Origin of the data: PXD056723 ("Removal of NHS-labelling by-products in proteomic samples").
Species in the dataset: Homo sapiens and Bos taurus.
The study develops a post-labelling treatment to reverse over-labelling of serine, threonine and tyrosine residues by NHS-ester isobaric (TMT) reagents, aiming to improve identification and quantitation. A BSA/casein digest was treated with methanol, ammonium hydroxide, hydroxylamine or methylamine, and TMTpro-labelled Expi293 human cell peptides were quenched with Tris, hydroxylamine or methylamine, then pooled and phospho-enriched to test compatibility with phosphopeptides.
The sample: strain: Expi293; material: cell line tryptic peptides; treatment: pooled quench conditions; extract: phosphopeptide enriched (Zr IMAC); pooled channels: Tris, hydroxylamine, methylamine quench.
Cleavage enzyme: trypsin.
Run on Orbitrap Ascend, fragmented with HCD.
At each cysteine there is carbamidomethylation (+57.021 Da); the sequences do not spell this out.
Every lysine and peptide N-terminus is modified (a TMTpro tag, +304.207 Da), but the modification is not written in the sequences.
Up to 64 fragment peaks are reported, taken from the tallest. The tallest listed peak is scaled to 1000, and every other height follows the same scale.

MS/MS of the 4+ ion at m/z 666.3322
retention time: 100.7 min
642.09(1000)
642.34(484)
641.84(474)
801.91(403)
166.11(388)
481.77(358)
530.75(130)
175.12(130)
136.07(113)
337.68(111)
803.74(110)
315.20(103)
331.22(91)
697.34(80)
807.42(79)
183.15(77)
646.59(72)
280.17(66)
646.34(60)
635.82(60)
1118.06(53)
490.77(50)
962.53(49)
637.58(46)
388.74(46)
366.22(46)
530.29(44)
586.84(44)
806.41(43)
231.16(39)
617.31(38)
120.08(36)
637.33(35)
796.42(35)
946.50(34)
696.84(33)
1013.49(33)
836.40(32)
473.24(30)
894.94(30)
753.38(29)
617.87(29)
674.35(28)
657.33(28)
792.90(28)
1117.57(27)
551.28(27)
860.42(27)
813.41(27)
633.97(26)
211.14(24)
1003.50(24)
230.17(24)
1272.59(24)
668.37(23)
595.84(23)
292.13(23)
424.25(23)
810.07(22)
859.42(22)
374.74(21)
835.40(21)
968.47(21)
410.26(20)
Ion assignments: prec-H3PO4⁴⁺ M+1 (642.09), prec-H3PO4⁴⁺ M+2 (642.34), prec-H3PO4⁴⁺ (641.84), y14²⁺ (801.91), y2²⁺ (166.11), b6-H3PO4²⁺ (481.77), b6²⁺ (530.75), y1 (175.12), immonium Y (136.07), y5²⁺ (337.68), b3-H3PO4²⁺ (315.20), y2 (331.22), internal PI-CO (183.15), y4²⁺ (280.17), b8²⁺ (635.82), b18-H3PO4²⁺ M+1 (1118.06), b6-H3PO4 (962.53), b4-H3PO4²⁺ (388.74), b7-H3PO4²⁺ (530.29), b8-H3PO4²⁺ (586.84), b1²⁺ (231.16), immonium F (120.08), b12-H3PO4²⁺ (796.42), y12²⁺ (696.84), y9-NH3 (1013.49), b12-H2O²⁺ (836.40), b5²⁺ (473.24), y16²⁺ (894.94), y13²⁺ (753.38), y5 (674.35), y5-NH3 (657.33), y14-H2O²⁺ (792.90), b18-H3PO4²⁺ (1117.57), y10²⁺ (551.28), y7 (860.42), internal PI (211.14), b9-H3PO4²⁺ (668.37), internal YQ (292.13), b5-H3PO4²⁺ (424.25), y15²⁺ (859.42), y17²⁺ (968.47)
Leading candidate: RVS(ph)FADPIYQAGLADDIDRR
Posterior probability: 0.99
Formula: C107[13C]7H182N31[15N]2O38P
Precursor error: -9.0 ppm
Cleavages seen: 13 of 19
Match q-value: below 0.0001
Residues the ladder does not order: V2-S3, Y9-Q10, A11-L13, A14-D15, I17-D18